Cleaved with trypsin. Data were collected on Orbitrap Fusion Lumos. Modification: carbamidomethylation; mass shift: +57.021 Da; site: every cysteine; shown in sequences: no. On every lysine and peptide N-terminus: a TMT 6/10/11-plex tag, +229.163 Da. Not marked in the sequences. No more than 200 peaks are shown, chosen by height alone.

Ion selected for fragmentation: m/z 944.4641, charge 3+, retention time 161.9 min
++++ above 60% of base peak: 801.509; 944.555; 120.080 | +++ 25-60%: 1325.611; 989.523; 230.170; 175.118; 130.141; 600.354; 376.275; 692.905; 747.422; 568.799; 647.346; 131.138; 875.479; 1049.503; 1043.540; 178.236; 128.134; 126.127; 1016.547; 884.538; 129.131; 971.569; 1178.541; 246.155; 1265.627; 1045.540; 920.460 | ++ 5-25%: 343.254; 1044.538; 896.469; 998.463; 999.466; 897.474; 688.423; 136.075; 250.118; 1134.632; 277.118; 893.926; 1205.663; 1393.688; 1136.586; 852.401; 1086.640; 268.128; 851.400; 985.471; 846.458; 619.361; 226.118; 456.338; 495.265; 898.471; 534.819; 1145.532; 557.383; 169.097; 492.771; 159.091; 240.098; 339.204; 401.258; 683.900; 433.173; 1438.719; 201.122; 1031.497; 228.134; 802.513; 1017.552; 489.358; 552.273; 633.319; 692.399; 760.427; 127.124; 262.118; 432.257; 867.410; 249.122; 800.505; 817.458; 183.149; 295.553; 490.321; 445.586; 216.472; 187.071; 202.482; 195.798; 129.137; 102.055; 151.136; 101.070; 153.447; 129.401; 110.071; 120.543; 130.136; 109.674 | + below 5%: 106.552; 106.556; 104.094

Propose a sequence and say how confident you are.
LQEFQNFEQIFEECISQSAVR, probability 0.99

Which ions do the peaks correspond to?
m/z 101.070: immonium Q
m/z 102.055: immonium E
m/z 120.080: immonium F
m/z 126.127: tag reporter
m/z 127.124: tag reporter
m/z 128.134: tag reporter
m/z 129.131: tag reporter
m/z 129.137: tag reporter
m/z 130.136: tag reporter
m/z 130.141: tag reporter
m/z 131.138: tag reporter
m/z 175.118: y(1)
m/z 230.170: intact tag
m/z 343.254: b(1)
m/z 432.257: y(4)
m/z 600.354: b(3)
m/z 647.346: y(6)
m/z 747.422: b(4)
m/z 760.427: y(7)
m/z 875.479: b(5)
m/z 920.460: y(8)
m/z 989.523: b(6)
m/z 1031.497: y(9)-H2O
m/z 1049.503: y(9)
m/z 1136.586: b(7)
m/z 1178.541: y(10)
m/z 1265.627: b(8)
m/z 1325.611: y(11)
m/z 1393.688: b(9)

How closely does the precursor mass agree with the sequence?
From the calculated m/z, 944.4672, an error of -3.3 ppm follows.

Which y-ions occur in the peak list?
y1, y4, y6, y7, y8, y9, y10 and y11.

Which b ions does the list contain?
b1, b3, b4, b5, b6, b7, b8 and b9.

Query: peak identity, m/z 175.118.
The identity of the m/z 175.118 peak is y(1): the last residue (R), charge 1+.